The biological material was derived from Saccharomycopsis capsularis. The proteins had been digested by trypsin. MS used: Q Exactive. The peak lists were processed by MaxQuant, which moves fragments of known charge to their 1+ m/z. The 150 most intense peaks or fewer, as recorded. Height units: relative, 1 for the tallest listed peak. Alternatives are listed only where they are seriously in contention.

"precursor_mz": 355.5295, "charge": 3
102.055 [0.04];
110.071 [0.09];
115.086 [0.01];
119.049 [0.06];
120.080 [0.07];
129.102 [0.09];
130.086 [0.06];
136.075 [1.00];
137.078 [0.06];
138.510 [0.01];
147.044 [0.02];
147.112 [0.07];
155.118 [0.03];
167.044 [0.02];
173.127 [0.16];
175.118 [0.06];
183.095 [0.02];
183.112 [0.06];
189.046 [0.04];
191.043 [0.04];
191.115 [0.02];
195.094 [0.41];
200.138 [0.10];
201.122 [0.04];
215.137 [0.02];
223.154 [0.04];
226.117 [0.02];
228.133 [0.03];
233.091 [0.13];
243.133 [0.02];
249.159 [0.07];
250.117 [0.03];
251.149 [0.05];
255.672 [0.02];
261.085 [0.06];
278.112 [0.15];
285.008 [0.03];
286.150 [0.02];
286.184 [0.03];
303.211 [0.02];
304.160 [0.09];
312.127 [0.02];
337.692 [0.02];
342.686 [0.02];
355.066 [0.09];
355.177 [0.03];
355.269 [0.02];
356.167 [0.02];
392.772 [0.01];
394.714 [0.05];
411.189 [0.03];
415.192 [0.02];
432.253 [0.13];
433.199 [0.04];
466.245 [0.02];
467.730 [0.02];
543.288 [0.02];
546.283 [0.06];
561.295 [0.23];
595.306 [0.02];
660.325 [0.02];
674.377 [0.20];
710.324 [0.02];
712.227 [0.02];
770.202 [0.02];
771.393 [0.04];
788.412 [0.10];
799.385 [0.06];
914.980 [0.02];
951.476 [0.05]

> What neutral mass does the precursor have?
1063.567 Da [(m/z − 1.00728) × 3].

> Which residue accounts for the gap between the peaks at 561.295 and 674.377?
The gap comes to 113.082. The residue that fits is leucine or isoleucine (L/I), residue mass 113.084.

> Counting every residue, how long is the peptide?
Residue count: 8.

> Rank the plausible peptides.
IYNLEERK (firm, 99%)

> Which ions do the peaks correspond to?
[(147.11, "y1+"), (303.21, "y2+"), (432.25, "y3+"), (561.30, "y4+"), (674.38, "y5+"), (337.69, "y5++"), (788.41, "y6+"), (394.71, "y6++"), (951.48, "y7+"), (129.10, "y1-H2O+"), (130.09, "y1-NH3+"), (286.18, "y2-NH3+"), (543.29, "y4-H2O+"), (771.39, "y6-NH3+"), (467.73, "y7-NH3++"), (249.16, "a2+"), (200.14, "internal-NL-CO"), (215.14, "internal-LE-CO"), (228.13, "internal-NL"), (243.13, "internal-LE"), (250.12, "internal-YN-CO"), (278.11, "internal-YN"), (286.15, "internal-ER"), (415.19, "internal-EER"), (102.06, "Imm-E"), (136.08, "Imm-Y"), (137.08, "Imm-Y M+1")]

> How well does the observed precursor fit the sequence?
theoretical_mz=355.5293; error=+0.4 ppm.

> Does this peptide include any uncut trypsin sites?
Count: 1. Location: after R7.